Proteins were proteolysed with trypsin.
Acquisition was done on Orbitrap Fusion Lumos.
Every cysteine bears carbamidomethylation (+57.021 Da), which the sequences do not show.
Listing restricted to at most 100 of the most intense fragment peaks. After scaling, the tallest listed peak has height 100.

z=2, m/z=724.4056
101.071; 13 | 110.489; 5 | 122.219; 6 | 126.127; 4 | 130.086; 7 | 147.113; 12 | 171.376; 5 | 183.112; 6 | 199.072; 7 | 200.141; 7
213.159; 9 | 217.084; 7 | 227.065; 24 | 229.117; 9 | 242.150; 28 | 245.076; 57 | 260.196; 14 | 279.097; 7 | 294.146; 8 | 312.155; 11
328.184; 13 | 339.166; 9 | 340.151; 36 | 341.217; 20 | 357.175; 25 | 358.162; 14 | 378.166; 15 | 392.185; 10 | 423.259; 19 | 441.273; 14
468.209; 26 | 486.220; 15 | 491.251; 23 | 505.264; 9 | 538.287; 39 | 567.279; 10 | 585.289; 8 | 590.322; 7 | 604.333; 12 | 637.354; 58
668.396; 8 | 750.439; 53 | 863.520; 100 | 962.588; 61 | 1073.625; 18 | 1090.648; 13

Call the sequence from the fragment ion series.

Converting the precursor at m/z 724.4056 (2+) to neutral mass gives 1446.797 Da.

y ladder (C-terminus first), start = water + proton (19.018):
y1 147.113: +128.095 = K
y2 260.196: +113.083 = L/I
y3 423.259: +163.063 = Y
y4 538.287: +115.028 = D
y5 637.354: +99.067 = V
y6 750.439: +113.085 = L/I
y7 863.520: +113.081 = L/I
y8 962.588: +99.068 = V
y9 1090.648: +128.060 = Q
From the final y ion to the whole peptide (MH+): 357.16 = a gap that this step does not resolve

b ladder, read from the N-terminal end, beginning with a proton (1.007):
b2 245.076: +244.069 = a gap that fits D + E, or M(+15.99) + P (order open)
b3 358.162: +113.086 = L/I
b4 486.220: +128.058 = Q
b5 585.289: +99.069 = V

That gives <gap 244.069>LQVLLVDYLK; these steps do not settle the rest. I and L are not distinguished.

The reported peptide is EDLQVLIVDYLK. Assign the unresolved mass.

244.069 = ED (calculated 244.070)
Its calculated mass is 1446.797 Da, and the precursor gives 1446.797.

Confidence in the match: 99%
Ion assignments: 101.07 imm(Q), 130.09 y1-NH3, 147.11 y1, 213.16 internal VL, 217.08 a2, 227.07 b2-H2O, 229.12 internal DL, 242.15 internal LQ, 245.08 b2, 260.20 y2, 279.10 internal DY, 328.18 internal IVD, 340.15 b3-H2O, 341.22 internal LQV, 357.18 internal DLQ, 358.16 b3, 378.17 internal VDY, 423.26 y3, 468.21 b4-H2O, 486.22 b4, 491.25 internal IVDY, 538.29 y4, 567.28 b5-H2O, 585.29 b5, 637.35 y5, 750.44 y6, 863.52 y7, 962.59 y8, 1073.63 y9-NH3, 1090.65 y9